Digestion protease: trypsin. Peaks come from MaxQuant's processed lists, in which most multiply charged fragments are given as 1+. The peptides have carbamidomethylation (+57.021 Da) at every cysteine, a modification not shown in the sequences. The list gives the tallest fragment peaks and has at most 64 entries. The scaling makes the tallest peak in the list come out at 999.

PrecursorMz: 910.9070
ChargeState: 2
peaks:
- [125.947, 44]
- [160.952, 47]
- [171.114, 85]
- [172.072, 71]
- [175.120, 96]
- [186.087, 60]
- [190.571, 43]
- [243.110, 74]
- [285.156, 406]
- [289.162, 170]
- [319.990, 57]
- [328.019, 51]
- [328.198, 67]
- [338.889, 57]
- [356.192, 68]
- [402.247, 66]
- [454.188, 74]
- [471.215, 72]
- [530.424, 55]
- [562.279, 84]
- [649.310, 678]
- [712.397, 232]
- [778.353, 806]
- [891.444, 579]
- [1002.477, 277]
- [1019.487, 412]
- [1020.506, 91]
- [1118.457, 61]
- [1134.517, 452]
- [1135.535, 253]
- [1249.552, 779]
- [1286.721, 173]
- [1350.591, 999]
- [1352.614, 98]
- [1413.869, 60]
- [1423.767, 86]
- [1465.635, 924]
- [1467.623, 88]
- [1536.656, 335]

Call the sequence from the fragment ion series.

The 2+ precursor ion, m/z 910.9070, has neutral mass 1819.799 Da.

Reading from the C-terminal end, the y series starts at water plus a proton (19.018):
y1 175.120: +156.102 = R
y2 289.162: +114.042 = N
y3 402.247: +113.085 = L/I
y4 562.279: +160.032 = C(+57.02)
y5 649.310: +87.031 = S
y6 778.353: +129.043 = E
y7 891.444: +113.091 = L/I
y8 1019.487: +128.043 = Q
y9 1134.517: +115.030 = D
y10 1249.552: +115.035 = D
y11 1350.591: +101.039 = T
y12 1465.635: +115.044 = D
y13 1536.656: +71.021 = A
Whole peptide (MH+) minus the last y ion: 284.15 = possibly Q + R

b series read N-terminus first; origin at a proton (1.007):
b2 171.114: +170.107 = possibly A + V, or G + L/I
b3 285.156: +114.042 = N
b4 356.192: +71.036 = A
b5 471.215: +115.023 = D

Sequence with mass gaps: <gap 170.107>NADTDDQLESCLNR. Read L as L or I.

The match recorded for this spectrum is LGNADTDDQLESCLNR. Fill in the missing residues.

The gap of 170.107 is LG, calculated 170.106.
Whole peptide: calculated 1819.801 Da, measured 1819.799.

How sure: firm
Assignments: 171.114 [b2], 172.072 [internal GN], 175.120 [y1], 186.087 [internal NA], 243.110 [internal GNA], 285.156 [b3], 289.162 [y2], 328.198 [a4], 356.192 [b4], 402.247 [y3], 454.188 [b5-NH3], 471.215 [b5], 562.279 [y4], 649.310 [y5], 778.353 [y6], 891.444 [y7], 1002.477 [y8-NH3], 1019.487 [y8], 1134.517 [y9], 1249.552 [y10], 1350.591 [y11], 1465.635 [y12], 1536.656 [y13]